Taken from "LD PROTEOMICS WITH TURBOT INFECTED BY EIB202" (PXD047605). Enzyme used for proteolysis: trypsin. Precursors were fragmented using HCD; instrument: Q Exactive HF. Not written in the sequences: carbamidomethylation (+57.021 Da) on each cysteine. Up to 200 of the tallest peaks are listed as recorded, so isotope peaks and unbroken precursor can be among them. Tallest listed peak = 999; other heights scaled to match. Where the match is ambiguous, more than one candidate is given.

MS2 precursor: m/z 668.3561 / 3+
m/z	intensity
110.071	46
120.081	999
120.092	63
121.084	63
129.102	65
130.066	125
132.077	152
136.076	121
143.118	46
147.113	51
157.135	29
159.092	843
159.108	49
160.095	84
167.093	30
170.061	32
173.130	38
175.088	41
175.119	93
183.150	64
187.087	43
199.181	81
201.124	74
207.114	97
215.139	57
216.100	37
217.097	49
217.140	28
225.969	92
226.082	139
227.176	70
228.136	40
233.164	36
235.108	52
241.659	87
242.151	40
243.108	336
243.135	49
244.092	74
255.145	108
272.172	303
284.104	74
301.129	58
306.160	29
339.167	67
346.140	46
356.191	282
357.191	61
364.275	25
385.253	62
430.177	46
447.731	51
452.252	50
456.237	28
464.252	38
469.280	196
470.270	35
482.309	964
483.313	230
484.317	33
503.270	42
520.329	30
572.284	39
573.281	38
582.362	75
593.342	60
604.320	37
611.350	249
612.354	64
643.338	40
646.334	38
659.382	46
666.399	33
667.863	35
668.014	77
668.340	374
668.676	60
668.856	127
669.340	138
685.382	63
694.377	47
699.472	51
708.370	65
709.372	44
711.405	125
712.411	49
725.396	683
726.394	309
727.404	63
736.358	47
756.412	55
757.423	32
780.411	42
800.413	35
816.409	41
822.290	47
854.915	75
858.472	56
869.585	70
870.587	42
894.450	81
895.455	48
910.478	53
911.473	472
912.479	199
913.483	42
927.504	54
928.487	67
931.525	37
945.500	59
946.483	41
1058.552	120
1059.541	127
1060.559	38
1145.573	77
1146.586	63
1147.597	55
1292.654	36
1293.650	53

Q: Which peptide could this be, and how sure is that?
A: NQLLLEFSFWNEPLPR
Conf.: probable, 90%
Alternative assignments: n/a

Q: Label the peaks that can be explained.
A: imm(F) (120.081) | imm(F) iso1 (121.084) | imm(W) (159.092) | imm(W) iso1 (160.095) | y1 (175.119) | internal LL-CO (199.181) | internal FS-CO (207.114) | internal LE-CO (215.139) | internal NE-CO (216.100) | internal FS-H2O (217.097) | b2-NH3 (226.082) | internal LL (227.176) | internal FS (235.108) | y4(2+) (241.659) | internal QL (242.151) | b2 (243.108) | internal LE (243.135) | internal NE (244.092) | y2-NH3 (255.145) | y2 (272.172) | internal WN (301.129) | b3-NH3 (339.167) | b3 (356.191) | b3 iso1 (357.191) | y3 (385.253) | y7-NH3(2+) (447.731) | b4-NH3 (452.252) | y7(2+) (456.237) | b4 (469.280) | y4 (482.309) | y4 iso1 (483.313) | y4 iso2 (484.317) | b5 (582.362) | y5-H2O (593.342) | y5 (611.350) | y5 iso1 (612.354) | b6-NH3 (694.377) | y6-NH3 (708.370) | y6-NH3 iso1 (709.372) | b6 (711.405) | b6 iso1 (712.411) | y6 (725.396) | y6 iso1 (726.394) | b7 (858.472) | y7-NH3 (894.450) | y7-NH3 iso1 (895.455) | y7 (911.473) | y7 iso1 (912.479) | y7 iso2 (913.483) | b8-H2O (927.504) | b8-NH3 (928.487) | b8 (945.500) | y8 (1058.552) | y9 (1145.573) | y9 iso1 (1146.586) | y9 iso2 (1147.597) | y10 (1292.654) | y10 iso1 (1293.650)

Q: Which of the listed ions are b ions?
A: b2, b3, b4, b5, b6, b7 and b8.

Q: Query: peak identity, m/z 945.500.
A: The ion observed at m/z 945.500 is b8. It represents the first 8 residues (NQLLLEFS), charge 1+.

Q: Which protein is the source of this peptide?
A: Nipsnap homolog 1 (C. elegans) (nipsnap1, A0A8D3DZ58), residues 166 to 181 (shared; other genes: 1).